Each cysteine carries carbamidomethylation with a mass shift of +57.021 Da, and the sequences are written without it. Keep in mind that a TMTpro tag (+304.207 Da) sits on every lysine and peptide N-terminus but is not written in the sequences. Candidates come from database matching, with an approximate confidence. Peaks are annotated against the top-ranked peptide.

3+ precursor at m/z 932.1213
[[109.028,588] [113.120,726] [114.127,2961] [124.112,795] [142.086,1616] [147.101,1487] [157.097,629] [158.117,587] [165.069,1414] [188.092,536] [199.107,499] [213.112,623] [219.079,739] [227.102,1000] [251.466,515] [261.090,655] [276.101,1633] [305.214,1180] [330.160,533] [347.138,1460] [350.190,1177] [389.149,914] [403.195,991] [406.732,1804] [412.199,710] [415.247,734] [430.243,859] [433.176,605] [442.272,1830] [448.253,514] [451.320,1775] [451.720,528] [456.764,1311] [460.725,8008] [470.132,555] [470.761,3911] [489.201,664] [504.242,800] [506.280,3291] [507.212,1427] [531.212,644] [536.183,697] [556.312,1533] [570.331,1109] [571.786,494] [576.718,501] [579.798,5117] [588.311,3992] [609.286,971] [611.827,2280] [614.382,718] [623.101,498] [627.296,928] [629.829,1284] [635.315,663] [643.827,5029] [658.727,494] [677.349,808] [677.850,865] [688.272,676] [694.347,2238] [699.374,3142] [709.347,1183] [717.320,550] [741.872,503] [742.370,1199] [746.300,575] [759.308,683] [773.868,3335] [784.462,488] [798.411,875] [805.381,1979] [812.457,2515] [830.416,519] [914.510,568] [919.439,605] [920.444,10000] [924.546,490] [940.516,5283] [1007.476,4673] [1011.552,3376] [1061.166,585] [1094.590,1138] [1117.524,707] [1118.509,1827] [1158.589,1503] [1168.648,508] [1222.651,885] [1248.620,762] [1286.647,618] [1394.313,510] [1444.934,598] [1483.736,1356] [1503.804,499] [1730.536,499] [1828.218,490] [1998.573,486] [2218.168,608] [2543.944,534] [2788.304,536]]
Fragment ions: 451.320: y1+ +K, 694.347: y2+ +Y[Phospho], 412.199: y3++ +E, 920.444: y4+ +P, 460.725: y4++, 1007.476: y5+ +S, 504.242: y5++, 1248.620: y7+ +LQ, 442.272: b1+ +H, 570.331: b2+ +Q, 699.374: b3+ +E, 350.190: b3++, 812.457: b4+ +L, 406.732: b4++, 940.516: b5+ +Q, 470.761: b5++, 1011.552: b6+ +A, 506.280: b6++, 1158.589: b7+ +M[Oxidation], 579.798: b7++, 1286.647: b8+ +Q, 643.827: b8++, 709.347: b9++ +M, 773.868: b10++ +E, 830.416: b11++ +L, 805.381: y3-H2O+, 403.195: y3-H2O++, 451.720: y4-H2O++, 1117.524: y6-H2O+, 1118.509: y6-NH3+, 1094.590: b7-CH4SO+, 1222.651: b8-CH4SO+, 635.315: b8-NH3++, 784.462: a4+, 199.107: internal PE-CO, 219.079: internal AM[Oxidation], 227.102: internal PE, 261.090: internal ME, 276.101: internal M[Oxidation]Q, 347.138: internal QAM[Oxidation], 389.149: internal QME, 470.132: internal PEY[Phospho], 536.183: internal M[Oxidation]QME, 305.214: whole tag
Top candidate: HQELQAM[Oxidation]QMELQSPEY[Phospho]K
Confidence in the match: 99%
PTMs: oxidation on M7 and phosphorylation on Y16; Formula: C105[13C]14H191N26[15N]4O40PS2; Mass error: +2.0 ppm; Matched intensity: 65%; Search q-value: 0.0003; Organism: Homo sapiens; Observed mass: 2793.342 Da; Order not shown by the fragments: none

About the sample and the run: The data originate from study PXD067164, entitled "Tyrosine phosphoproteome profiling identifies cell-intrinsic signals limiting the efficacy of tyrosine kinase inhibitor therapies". organism=Homo sapiens. Recorded for this sample: material: cultured cancer cells; medium: RPMI-1640 with 10% FBS; extract: phosphotyrosine peptide immunoprecipitation then Fe-NTA enrichment. The proteins had been digested by trypsin. Spectra were recorded on Orbitrap Exploris 480 using HCD fragmentation.